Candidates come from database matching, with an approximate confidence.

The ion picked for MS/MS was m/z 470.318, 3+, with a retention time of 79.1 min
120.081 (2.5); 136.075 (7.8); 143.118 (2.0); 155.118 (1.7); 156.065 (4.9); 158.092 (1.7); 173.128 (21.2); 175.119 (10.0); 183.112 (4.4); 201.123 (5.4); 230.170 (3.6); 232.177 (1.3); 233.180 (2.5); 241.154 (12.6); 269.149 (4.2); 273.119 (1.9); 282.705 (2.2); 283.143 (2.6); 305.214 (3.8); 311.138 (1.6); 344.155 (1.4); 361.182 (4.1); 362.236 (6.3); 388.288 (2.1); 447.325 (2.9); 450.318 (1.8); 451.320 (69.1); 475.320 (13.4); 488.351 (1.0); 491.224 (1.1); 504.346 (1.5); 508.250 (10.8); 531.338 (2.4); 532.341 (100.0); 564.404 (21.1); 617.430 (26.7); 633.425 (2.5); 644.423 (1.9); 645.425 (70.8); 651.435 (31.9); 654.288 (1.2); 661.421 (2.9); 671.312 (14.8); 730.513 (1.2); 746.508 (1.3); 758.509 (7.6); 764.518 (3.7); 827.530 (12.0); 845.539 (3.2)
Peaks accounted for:
ion	m/z
y1	451.32
y2	564.40
y2 2+	282.71
y3	651.44
y4	764.52
b1	362.24
b2	475.32
b3	532.34
b4	645.43
b5	758.51
b6	845.54
y3-H2O	633.43
y4-H2O	746.51
b6-H2O	827.53
a2	447.33
a3	504.35
a4	617.43
a5	730.51
internal LS-CO	173.13
internal LS-H2O	183.11
internal LS	201.12
cleaved tag	305.21
Top hit: [TMTpro]-GLGILSLK[TMTpro] (very high)
Modified residues: a TMTpro tag on the N-terminus and a TMTpro tag on K8; Elemental formula: C53[13C]14H119N11[15N]4O16; Bonds covered: 7 of 7; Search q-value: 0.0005; Organism: Homo sapiens; Stretches of unproven order: none

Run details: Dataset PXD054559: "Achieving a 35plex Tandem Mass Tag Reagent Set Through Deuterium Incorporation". Sample source (organism): Homo sapiens. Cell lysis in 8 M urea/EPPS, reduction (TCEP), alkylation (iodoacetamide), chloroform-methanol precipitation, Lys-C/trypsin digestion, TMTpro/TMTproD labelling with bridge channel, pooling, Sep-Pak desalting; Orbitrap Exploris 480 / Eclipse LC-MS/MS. Conditions of this sample: material: cells. Protein cleavage by trypsin. Peptide fragmentation: HCD.